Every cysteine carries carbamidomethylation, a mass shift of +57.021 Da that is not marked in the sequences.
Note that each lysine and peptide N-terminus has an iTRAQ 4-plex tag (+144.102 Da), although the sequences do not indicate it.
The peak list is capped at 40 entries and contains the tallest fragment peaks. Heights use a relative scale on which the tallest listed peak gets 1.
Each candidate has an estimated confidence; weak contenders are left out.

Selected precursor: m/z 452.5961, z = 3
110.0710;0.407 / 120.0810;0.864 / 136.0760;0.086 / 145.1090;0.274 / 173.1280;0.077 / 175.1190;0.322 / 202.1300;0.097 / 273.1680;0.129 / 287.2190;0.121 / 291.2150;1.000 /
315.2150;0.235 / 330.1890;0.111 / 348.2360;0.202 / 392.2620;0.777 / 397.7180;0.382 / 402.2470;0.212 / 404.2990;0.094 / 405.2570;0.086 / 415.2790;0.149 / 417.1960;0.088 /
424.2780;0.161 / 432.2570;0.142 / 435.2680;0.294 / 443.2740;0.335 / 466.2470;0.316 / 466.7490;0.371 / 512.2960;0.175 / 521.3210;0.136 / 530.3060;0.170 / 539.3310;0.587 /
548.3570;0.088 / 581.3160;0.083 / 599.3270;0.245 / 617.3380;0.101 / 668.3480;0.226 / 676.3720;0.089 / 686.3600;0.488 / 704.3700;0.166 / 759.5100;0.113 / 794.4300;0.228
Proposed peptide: QGLSSSIFTK (confidence 0.99)
Modifications: only the fixed ones | Elemental formula: C55[13C]6H102N14[15N]2O18 | Calculated mass: 1354.7700 Da | Share of listed intensity explained: 57% | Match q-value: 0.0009 | Species: Mus musculus | Precursor neutral mass: 1354.766 Da | Residues whose order the peaks leave open: none
Identified fragments:
mz,ion
291.22,y1
392.26,y2
539.33,y3
273.17,b1
330.19,b2
443.27,b3
530.31,b4
617.34,b5
704.37,b6
521.32,y3-H2O
512.30,b4-H2O
599.33,b5-H2O
686.36,b6-H2O
415.28,a3
676.37,a6
120.08,imm. F
145.11,whole tag

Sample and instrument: Sample from Mus musculus. Conditions of this sample: material: sperm; itraq mix: Cmtm4 knockout and wild type. Cleavage enzyme: trypsin. Instrument = Q Exactive.